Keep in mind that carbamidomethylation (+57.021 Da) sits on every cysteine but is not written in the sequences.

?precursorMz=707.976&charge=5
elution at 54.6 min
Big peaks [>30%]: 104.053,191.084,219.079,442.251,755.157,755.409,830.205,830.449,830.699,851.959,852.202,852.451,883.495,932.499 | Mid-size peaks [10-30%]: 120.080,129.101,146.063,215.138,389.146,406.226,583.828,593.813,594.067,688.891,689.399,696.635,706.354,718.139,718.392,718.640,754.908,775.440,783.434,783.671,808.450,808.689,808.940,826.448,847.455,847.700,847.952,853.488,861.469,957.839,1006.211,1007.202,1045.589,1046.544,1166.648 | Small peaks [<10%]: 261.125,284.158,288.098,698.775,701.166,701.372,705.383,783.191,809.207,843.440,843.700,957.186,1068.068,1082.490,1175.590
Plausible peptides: {"MSSTIFSTGGKDPLSANHSLKPLPSVPEEKKPR": "90%"}
Theoretical neutral mass: 3534.8505 Da; Intensity explained: 29%; Backbone bonds with an ion: 7 of 32; Source protein: Serine/threonine-protein kinase PAK 2 (PAK2, Q13177); Protein positions: 18-50; Species: Homo sapiens; Precursor neutral mass: 3534.844 Da
Fragment annotation:
104.053 → Imm-M
120.080 → Imm-F
191.084 → a2
219.079 → b2
284.158 → internal-PSV
288.098 → b3-H2O
389.146 → b4-H2O
442.251 → y7++
583.828 → y10++
688.891 → y12++
775.440 → y21+++
883.495 → y7
957.186 → y27+++
1006.211 → y28+++
1166.648 → y10

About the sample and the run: This one is from Homo sapiens. The peptides result from digestion with trypsin. Precursor fragmentation: HCD.